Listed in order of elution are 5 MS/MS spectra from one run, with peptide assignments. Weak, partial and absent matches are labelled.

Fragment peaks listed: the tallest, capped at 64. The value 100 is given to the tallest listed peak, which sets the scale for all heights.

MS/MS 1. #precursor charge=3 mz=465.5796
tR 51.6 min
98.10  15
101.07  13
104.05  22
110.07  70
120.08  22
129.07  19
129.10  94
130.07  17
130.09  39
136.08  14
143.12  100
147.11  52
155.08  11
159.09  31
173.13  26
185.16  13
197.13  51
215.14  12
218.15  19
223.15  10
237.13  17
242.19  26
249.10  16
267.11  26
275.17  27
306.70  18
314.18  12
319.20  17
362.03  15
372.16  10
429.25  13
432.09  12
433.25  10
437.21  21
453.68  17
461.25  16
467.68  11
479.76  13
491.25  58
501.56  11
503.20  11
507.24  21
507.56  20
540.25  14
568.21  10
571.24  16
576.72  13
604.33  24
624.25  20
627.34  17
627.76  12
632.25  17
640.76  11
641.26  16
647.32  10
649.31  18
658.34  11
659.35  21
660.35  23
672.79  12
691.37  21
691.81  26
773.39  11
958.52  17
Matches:
#1 (+57.02)-IEHPGLSIGDTAK (possible, 55%)
#2 IEH(+57.02)PGLSIGDTAK (unlikely, 15%)
Neutral mass: 1393.717 Da
What each peak is (top candidate): 110.07 -> immonium H | 129.10 -> y1-H2O | 130.09 -> y1-NH3 | 143.12 -> a1 | 147.11 -> y1 | 218.15 -> y2 | 319.20 -> y3 | 437.21 -> b3 | 479.76 -> y10 2+ | 491.25 -> y5 | 604.33 -> y6 | 691.37 -> y7 | 773.39 -> b7-H2O | 958.52 -> y10

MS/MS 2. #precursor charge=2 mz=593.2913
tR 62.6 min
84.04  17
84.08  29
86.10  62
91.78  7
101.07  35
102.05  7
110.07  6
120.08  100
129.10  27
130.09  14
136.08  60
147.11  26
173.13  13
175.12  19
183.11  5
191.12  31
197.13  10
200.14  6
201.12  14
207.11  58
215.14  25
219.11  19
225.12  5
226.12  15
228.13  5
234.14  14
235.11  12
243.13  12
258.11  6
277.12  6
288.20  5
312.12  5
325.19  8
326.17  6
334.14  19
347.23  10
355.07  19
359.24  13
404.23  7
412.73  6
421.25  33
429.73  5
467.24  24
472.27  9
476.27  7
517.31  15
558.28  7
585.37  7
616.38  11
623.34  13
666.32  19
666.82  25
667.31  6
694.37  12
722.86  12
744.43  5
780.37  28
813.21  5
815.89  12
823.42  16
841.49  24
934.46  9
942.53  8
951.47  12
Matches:
#1 AYQEAFEISK (confident, 99%)
Calculated mass: 1184.5714 Da
Neutral mass: 1184.568 Da
What each peak is: 84.04 -> immonium E-H2O | 84.08 -> immonium K-NH3 | 86.10 -> immonium L/I | 101.07 -> immonium Q | 102.05 -> immonium E | 120.08 -> immonium F | 129.10 -> y1-H2O | 130.09 -> y1-NH3 | 136.08 -> immonium Y | 147.11 -> y1 | 173.13 -> int(IS-CO) | 183.11 -> int(IS-H2O) | 191.12 -> int(AF-CO) | 201.12 -> int(IS) | 207.11 -> a2 | 215.14 -> int(EI-CO) | 219.11 -> int(AF) | 225.12 -> int(EI-H2O) | 234.14 -> y2 | 235.11 -> b2 | 243.13 -> int(EI) | 258.11 -> int(QE) | 277.12 -> int(FE) | 347.23 -> y3 | 467.24 -> y8-H2O 2+ | 476.27 -> y4 | 623.34 -> y5 | 694.37 -> y6 | 823.42 -> y7 | 934.46 -> y8-NH3 | 951.47 -> y8

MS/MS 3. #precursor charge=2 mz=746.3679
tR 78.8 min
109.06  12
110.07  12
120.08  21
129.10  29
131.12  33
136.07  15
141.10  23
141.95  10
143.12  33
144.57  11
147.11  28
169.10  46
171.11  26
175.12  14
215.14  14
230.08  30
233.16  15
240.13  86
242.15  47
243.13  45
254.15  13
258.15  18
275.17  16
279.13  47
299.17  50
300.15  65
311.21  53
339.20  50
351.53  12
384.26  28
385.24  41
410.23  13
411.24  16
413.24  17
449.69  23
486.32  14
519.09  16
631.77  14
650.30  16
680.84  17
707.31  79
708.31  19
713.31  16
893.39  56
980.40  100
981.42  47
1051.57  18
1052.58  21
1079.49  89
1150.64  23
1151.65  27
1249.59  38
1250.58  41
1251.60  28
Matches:
#1 LQ(+0.98)GIVSWGSGC(+57.02)AQK (probable, 90%)
Calculated mass: 1490.7188 Da
Neutral mass: 1490.721 Da
What each peak is: 129.10 -> y1-H2O | 147.11 -> y1 | 215.14 -> a2 | 243.13 -> b2 | 258.15 -> y2-NH3 | 275.17 -> y2 | 300.15 -> b3 | 385.24 -> a4 | 413.24 -> b4 | 650.30 -> y6 | 707.31 -> y7 | 893.39 -> y8 | 1079.49 -> y10 | 1249.59 -> y12

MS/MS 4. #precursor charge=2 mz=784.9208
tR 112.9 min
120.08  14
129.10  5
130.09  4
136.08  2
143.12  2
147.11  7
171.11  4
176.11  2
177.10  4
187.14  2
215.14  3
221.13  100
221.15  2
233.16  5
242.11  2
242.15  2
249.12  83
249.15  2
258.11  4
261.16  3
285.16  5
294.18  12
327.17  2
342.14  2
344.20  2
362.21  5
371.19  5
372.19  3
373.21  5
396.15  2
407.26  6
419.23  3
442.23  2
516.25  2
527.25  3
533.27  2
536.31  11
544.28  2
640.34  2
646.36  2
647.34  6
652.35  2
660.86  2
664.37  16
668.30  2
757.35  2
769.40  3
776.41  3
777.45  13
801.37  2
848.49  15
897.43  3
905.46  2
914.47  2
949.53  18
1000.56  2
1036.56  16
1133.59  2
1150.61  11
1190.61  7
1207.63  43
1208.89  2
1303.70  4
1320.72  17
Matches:
#1 TFIGNSTAIQELFK (confident, 99%)
Calculated mass: 1567.8246 Da
Neutral mass: 1567.827 Da
What each peak is: 120.08 -> immonium F | 129.10 -> y1-H2O | 130.09 -> y1-NH3 | 143.12 -> int(IG-CO) | 147.11 -> y1 | 171.11 -> int(IG) | 221.13 -> a2 | 233.16 -> int(FI-CO) | 242.15 -> int(IQ) | 249.12 -> b2 | 258.11 -> int(QE) | 261.16 -> int(FI) | 285.16 -> int(IGN) | 294.18 -> y2 | 344.20 -> b3-H2O | 362.21 -> b3 | 371.19 -> int(IQE) | 372.19 -> int(IGNS) | 373.21 -> int(STAI) | 407.26 -> y3 | 419.23 -> b4 | 442.23 -> int(AIQE) | 516.25 -> b5-NH3 | 533.27 -> b5 | 536.31 -> y4 | 646.36 -> y5-H2O | 647.34 -> y5-NH3 | 652.35 -> y12-NH3 2+ | 660.86 -> y12 2+ | 664.37 -> y5 | 776.41 -> parent-NH3 2+ | 777.45 -> y6 | 848.49 -> y7 | 905.46 -> b9 | 949.53 -> y8 | 1036.56 -> y9 | 1133.59 -> y10-NH3 | 1150.61 -> y10 | 1190.61 -> y11-NH3 | 1207.63 -> y11 | 1303.70 -> y12-NH3 | 1320.72 -> y12

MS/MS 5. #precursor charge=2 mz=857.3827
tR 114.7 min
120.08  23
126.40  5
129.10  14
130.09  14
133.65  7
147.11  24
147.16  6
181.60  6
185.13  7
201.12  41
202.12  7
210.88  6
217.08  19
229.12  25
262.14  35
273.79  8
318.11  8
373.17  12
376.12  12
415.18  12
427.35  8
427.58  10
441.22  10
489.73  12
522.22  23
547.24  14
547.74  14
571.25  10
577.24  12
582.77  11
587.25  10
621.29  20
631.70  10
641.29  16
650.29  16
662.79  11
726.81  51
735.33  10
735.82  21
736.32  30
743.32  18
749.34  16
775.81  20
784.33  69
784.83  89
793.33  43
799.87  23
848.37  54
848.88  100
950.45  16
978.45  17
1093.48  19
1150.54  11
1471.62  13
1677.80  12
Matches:
#1 DLADELALVDVMEDK + a calcium ion in place of two protons (+37.947 Da) (site open) (probable, 90%)
Neutral mass: 1712.751 Da
What each peak is: 129.10 -> y1-H2O | 130.09 -> y1-NH3 | 147.11 -> y1 | 185.13 -> int(LA) | 201.12 -> a2 | 229.12 -> b2 | 262.14 -> y2 | 373.17 -> y3-H2O | 376.12 -> int(MED) | 415.18 -> b4 | 522.22 -> y4 | 621.29 -> y5 | 641.29 -> y11-H2O 2+ | 650.29 -> y11 2+ | 736.32 -> y6 | 743.32 -> y13 2+ | 799.87 -> y14 2+ | 848.37 -> parent-H2O 2+ | 848.88 -> parent-H2O 2+ 13C | 950.45 -> a9 | 978.45 -> b9 | 1093.48 -> b10

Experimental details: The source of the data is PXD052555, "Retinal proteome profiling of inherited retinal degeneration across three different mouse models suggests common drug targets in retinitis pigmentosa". The sample analysed here came from Mus musculus. Recorded for this sample: material: retina; genotype: wild type; health: healthy; time: postnatal day 38; setting: dark rearing to postnatal day 28, then cyclic light rearing for 9 days; sex: male. The proteins had been digested by trypsin. MS2 spectra: HCD, acquired on Q Exactive.